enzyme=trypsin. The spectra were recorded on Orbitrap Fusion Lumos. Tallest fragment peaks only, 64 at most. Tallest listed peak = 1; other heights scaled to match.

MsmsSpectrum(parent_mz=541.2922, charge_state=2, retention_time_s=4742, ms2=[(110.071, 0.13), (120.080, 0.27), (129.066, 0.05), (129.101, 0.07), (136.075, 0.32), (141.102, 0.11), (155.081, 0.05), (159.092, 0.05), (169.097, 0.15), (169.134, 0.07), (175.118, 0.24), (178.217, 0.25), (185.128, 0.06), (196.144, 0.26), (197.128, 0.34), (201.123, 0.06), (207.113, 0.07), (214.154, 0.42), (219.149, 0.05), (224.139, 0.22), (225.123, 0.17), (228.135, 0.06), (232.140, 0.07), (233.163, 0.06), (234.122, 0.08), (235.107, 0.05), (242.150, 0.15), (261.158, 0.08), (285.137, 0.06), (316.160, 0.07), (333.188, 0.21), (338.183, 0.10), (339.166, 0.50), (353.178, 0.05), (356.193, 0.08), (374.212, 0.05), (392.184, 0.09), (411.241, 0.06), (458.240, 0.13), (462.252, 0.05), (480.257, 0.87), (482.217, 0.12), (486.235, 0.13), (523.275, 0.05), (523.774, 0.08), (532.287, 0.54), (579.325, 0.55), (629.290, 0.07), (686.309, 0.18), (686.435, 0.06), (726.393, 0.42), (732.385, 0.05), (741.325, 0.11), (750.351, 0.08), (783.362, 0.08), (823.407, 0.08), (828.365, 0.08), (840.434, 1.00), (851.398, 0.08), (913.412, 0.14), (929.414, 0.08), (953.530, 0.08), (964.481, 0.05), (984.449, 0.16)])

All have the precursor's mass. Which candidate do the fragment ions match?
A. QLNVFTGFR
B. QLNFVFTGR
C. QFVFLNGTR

B fits best. Matched b and y ions per candidate: 7 for A, 9 for B and 3 for C.

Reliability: 99%
Annotated peaks: y1 = 175.118 | y2 = 232.140 | y3 = 333.188 | y4 = 480.257 | y5 = 579.325 | y6 = 726.393 | y7 = 840.434 | b2 = 242.150 | b3 = 356.193 | y3-17 = 316.160 | y7-17 = 823.407 | b2-18 = 224.139 | b2-17 = 225.123 | b3-18 = 338.183 | b3-17 = 339.166 | b4-17 = 486.235 | a2 = 214.154 | precursor-18^2 = 532.287 | int LN = 228.135 | imm. F = 120.080